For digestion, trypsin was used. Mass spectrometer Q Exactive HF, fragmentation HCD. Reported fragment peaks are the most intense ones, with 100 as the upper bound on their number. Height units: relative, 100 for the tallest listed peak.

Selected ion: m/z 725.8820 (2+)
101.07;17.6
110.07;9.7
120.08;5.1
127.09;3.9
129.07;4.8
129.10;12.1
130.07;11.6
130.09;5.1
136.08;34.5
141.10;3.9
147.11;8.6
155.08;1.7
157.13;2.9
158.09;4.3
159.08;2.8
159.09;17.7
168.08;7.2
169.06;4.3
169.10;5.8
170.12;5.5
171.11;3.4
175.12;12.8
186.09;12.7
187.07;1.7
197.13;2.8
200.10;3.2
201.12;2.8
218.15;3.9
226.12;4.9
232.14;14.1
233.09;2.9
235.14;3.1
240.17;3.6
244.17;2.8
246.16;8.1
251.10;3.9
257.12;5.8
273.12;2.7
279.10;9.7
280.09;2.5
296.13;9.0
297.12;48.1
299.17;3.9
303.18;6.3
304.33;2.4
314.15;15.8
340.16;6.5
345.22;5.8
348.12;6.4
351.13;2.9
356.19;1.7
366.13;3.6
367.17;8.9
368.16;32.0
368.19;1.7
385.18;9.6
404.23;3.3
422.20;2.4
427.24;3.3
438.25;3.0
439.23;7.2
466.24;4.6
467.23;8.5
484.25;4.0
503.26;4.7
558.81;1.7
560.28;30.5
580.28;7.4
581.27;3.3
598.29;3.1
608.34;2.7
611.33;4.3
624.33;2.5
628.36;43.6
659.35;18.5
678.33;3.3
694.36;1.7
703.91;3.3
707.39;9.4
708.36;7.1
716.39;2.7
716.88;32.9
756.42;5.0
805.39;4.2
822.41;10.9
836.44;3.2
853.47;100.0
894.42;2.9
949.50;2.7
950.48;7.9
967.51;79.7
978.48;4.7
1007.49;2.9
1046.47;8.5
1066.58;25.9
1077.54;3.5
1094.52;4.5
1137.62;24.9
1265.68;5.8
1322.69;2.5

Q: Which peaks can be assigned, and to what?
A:
175.12 y1 +R
232.14 y2 +G
345.22 y3 +L
628.36 y5 +PW
756.42 y6 +Q
853.47 y7 +P
427.24 y7²⁺
967.51 y8 +N
1066.58 y9 +V
1137.62 y10 +A
1265.68 y11 +Q
1322.69 y12 +G
186.09 b2 +QG
314.15 b3 +Q
385.18 b4 +A
484.25 b5 +V
598.29 b6 +N
611.33 y5-NH3
836.44 y7-NH3
950.48 y8-NH3
168.08 b2-H2O
169.06 b2-NH3
296.13 b3-H2O
297.12 b3-NH3
367.17 b4-H2O
368.16 b4-NH3
466.24 b5-H2O
467.23 b5-NH3
580.28 b6-H2O
581.27 b6-NH3
805.39 b8-H2O
101.07 a1
158.09 a2
716.88 precursor-H2O²⁺
171.11 internal AV
200.10 internal QA
226.12 internal PQ
257.12 internal GQA
299.17 internal QAV
340.16 internal NPQ
356.19 internal GQAV
439.23 internal VNPQ
159.09 Imm-W

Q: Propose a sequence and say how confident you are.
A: QGQAVNPQPWLGR
Confidence: 99%

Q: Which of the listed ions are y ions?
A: y1, y2, y3, y5, y6, y7, y8, y9, y10, y11 and y12.